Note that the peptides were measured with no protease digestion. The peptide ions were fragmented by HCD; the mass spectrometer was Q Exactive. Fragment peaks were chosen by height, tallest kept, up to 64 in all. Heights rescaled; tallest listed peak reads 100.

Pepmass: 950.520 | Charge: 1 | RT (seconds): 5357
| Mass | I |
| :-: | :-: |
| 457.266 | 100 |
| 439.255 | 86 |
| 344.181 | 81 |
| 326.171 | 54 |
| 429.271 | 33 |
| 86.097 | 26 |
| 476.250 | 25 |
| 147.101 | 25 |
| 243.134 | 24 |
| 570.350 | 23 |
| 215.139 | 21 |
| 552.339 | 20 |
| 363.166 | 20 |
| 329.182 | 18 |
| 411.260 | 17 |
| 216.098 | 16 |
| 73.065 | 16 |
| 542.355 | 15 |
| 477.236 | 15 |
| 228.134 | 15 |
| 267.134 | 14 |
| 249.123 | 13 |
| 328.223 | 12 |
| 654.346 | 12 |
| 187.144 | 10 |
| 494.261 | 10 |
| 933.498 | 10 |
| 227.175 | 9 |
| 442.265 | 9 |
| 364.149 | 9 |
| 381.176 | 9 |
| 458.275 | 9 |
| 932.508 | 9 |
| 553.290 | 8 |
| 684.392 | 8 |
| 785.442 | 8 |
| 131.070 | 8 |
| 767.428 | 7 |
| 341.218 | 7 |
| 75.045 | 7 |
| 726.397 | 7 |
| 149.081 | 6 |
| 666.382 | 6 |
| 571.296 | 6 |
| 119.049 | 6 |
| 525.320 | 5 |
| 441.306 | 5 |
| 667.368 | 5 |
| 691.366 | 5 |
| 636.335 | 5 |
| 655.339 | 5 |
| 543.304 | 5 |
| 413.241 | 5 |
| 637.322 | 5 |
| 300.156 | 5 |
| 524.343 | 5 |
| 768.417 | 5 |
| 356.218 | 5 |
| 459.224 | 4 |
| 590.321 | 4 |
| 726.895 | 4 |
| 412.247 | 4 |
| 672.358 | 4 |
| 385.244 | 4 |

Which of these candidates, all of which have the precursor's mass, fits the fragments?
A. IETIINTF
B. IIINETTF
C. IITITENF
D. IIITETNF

A
Matched b and y ions by option: 9 for A, 4 for B, 5 for C and 5 for D.

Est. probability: 0.99
Fragment matches: [(457.27, "b4"), (439.26, "b4-H2O"), (344.18, "b3"), (429.27, "a4"), (86.10, "L/I immonium"), (476.25, "y4-H2O"), (243.13, "b2"), (570.35, "b5"), (215.14, "a2"), (552.34, "b5-H2O"), (363.17, "y3-H2O"), (329.18, "int INT"), (216.10, "int NT"), (542.36, "a5"), (477.24, "y4-NH3"), (228.13, "int IN"), (267.13, "y2"), (249.12, "y2-H2O"), (328.22, "int TII"), (494.26, "y4"), (933.50, "parent-NH3"), (227.18, "int II"), (442.27, "int TIIN"), (381.18, "y3"), (932.51, "parent-H2O"), (684.39, "b6"), (785.44, "b7"), (767.43, "b7-H2O"), (341.22, "int IIN"), (666.38, "b6-H2O"), (667.37, "b6-NH3"), (691.37, "y6-NH3"), (768.42, "b7-NH3"), (590.32, "y5-NH3")]